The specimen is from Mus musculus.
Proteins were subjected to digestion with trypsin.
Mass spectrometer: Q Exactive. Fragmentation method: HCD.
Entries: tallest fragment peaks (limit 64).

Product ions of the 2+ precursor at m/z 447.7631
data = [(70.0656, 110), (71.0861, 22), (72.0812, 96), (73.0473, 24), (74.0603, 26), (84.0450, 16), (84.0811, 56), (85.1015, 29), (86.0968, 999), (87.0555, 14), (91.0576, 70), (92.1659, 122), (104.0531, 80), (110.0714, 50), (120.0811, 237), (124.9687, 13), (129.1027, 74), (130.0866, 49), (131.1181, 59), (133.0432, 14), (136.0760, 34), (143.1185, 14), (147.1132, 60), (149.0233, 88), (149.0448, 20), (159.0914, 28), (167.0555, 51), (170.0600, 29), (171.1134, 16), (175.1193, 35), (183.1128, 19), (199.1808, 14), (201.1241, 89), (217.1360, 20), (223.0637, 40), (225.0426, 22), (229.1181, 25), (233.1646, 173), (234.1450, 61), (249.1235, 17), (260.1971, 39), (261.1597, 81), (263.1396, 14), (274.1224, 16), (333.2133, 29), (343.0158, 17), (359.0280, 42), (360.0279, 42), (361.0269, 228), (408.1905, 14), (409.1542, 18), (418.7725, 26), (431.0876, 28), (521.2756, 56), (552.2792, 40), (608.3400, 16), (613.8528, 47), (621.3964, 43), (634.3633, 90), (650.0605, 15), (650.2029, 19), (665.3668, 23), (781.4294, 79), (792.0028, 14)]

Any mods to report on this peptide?
Modifications to report: none.

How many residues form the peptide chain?
8 residues in total.

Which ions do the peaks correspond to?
[(72.0812, "V immonium"), (84.0811, "K-NH3 immonium"), (86.0968, "L/I immonium"), (104.0531, "M immonium"), (120.0811, "F immonium"), (129.1027, "y1-H2O"), (130.0866, "y1-NH3"), (143.1185, "internal-IG-CO"), (147.1132, "y1"), (171.1134, "internal-IG"), (233.1646, "a2"), (234.1450, "y2"), (261.1597, "b2"), (333.2133, "y3"), (521.2756, "y5"), (634.3633, "y6"), (781.4294, "y7")]

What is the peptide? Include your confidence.
LFIGMVSK
Confidence in the match: 99%
Alternative assignments: -

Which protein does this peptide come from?
CUGBP Elav-like family member 2 (Celf2, Q9Z0H4), residues 134 to 141.